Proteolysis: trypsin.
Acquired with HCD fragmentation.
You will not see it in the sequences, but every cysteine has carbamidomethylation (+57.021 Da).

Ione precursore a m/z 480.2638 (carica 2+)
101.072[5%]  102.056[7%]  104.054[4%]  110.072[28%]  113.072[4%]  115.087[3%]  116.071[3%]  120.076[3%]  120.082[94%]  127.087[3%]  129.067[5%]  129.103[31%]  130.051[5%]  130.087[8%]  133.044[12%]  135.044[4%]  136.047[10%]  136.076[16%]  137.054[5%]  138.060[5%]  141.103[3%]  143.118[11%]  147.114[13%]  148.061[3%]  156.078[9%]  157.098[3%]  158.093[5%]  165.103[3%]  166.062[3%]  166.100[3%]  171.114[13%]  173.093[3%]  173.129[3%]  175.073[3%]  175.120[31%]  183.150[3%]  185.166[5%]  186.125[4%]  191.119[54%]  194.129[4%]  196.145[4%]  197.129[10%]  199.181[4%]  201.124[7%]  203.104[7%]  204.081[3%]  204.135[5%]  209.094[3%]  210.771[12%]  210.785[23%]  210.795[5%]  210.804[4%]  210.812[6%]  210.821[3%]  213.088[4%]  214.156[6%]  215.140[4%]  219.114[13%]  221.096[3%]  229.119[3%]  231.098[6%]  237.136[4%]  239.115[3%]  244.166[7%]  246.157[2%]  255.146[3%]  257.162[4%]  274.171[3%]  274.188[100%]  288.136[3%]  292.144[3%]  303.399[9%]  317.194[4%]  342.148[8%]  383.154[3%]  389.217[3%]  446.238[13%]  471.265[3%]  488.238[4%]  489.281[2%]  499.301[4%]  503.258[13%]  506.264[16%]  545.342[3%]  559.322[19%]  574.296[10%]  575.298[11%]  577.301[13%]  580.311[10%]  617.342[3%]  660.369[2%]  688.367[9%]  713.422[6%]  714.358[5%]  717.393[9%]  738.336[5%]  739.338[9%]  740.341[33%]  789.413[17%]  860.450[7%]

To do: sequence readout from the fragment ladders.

From precursor m/z 480.2638 and charge 2+, the neutral mass comes to 958.513 Da.

y ladder, read from the C-terminal end, beginning with water plus a proton (19.018):
y1 175.120: +156.102 = R
y2 246.157: +71.037 = A
y3 317.194: +71.037 = A
y4 446.238: +129.044 = E
y5 559.322: +113.084 = L/I
y6 688.367: +129.045 = E
y7 789.413: +101.046 = T
y8 860.450: +71.037 = A
MH+ exceeds the last y ion by 99.07, corresponding to V

VATEIEAAR, calculated mass 958.508 Da, is the peptide that was matched. These steps cannot tell L from I.

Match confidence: 0.99
Annotated peaks:
immonium E	102.056
a(2)+	143.118
y(1)-NH3+	158.093
b(2)+	171.114
y(1)+	175.120
a(3)+	244.166
y(2)+	246.157
y(3)+	317.194
y(4)+	446.238
y(5)+	559.322
y(6)+	688.367
y(7)+	789.413
y(8)+	860.450